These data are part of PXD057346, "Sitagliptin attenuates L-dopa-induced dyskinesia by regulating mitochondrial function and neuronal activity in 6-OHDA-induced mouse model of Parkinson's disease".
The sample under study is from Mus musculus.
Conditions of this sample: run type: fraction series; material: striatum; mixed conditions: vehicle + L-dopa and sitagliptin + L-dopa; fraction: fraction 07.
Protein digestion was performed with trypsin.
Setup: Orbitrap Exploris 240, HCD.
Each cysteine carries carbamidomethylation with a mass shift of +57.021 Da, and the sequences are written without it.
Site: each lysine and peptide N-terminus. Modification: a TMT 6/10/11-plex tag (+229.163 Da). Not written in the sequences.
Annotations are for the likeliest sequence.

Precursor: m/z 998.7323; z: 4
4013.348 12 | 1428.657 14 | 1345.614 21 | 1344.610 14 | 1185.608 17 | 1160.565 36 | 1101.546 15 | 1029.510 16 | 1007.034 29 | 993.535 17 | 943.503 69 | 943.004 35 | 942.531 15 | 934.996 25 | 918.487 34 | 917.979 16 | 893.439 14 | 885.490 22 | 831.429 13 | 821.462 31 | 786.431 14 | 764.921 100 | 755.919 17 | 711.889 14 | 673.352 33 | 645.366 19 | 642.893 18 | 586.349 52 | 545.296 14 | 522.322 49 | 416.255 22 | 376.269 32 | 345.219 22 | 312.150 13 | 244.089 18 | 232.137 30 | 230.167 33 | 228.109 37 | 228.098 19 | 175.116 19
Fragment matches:
ion	m/z
y1+ +R	175.116
y2+ +G	232.137
y3+ +L	345.219
y4+ +A	416.255
y5+ +E	545.296
y6+ +Q	673.352
y7+ +I	786.431
y9+ +NE	1029.510
y12+ +EDA	1344.610
b5++	522.322
b6++ +Q	586.349
b7++ +I	642.893
b9++ +ED	764.921
b10++ +L	821.462
b11++ +Q	885.490
b12++ +D	943.004
b13++ +Q	1007.034
b16++ +LED	1185.608
b9-H2O++	755.919
DQ internal	244.089
tag ion	230.167
b12++ iso1	943.503
y12+ iso1	1345.614
Candidate: EVKIDQIEDLQDQLEDMM(ox)EDANEIQEALGR, 0.55; or EVKIDQIEDLQDQLEDM(ox)MEDANEIQEALGR, 0.40
The site of the modification is ambiguous.
From protein: Charged multivesicular body protein 5 (Chmp5, Q9D7S9)
Location: 122-151
Protein's organism: Mus musculus
Observed mass: 3990.900 Da